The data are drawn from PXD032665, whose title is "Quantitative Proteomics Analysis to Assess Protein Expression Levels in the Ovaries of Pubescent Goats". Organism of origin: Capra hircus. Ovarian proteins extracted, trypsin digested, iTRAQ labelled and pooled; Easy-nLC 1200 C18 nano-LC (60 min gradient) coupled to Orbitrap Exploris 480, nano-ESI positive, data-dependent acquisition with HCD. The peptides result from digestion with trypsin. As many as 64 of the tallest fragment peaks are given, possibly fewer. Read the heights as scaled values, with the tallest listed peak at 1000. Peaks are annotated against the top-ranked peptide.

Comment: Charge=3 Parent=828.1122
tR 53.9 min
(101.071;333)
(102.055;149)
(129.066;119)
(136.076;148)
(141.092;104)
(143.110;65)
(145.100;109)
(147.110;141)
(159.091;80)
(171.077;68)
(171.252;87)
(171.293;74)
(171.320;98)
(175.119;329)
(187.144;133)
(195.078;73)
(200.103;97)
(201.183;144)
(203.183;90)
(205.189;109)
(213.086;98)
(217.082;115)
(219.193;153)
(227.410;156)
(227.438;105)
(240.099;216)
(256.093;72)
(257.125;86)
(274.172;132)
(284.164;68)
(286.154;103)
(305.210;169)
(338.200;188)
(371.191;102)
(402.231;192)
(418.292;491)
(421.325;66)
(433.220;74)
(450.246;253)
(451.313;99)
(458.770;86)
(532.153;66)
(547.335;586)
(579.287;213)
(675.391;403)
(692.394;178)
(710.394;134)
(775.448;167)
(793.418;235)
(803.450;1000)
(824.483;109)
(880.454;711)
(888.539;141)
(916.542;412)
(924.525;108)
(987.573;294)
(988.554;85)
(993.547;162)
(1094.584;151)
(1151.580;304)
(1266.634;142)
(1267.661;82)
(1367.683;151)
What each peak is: 175.119 = y(1) +R; 450.246 = y(3) +FQ; 579.287 = y(4) +E; 793.418 = y(6) +TL; 880.454 = y(7) +S; 993.547 = y(8) +L; 1094.584 = y(9) +T; 1266.634 = y(11) +DG; 1367.683 = y(12) +T; 418.292 = b(1) +[iTRAQ8plex]-L; 547.335 = b(2) +E; 675.391 = b(3) +Q; 803.450 = b(4) +Q; 916.542 = b(5) +L; 987.573 = b(6) +A; 286.154 = y(2)-NH3; 433.220 = y(3)-NH3; 200.103 = internal-AQ; 217.082 = internal-TD; 257.125 = internal-QQ; 101.071 = imm(Q); 102.055 = imm(E); 305.210 = intact tag
Plausible peptides:
- [iTRAQ8plex]-LEQQLAQTDGTLSTLEFQR [very likely, 90%]
Elemental formula: C100[13C]7H176N29[15N]O37
Calculated monoisotopic mass: 2481.3018 Da
Mass error: +5.2 ppm
Matched intensity: 58%
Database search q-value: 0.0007
Precursor neutral mass: 2481.315 Da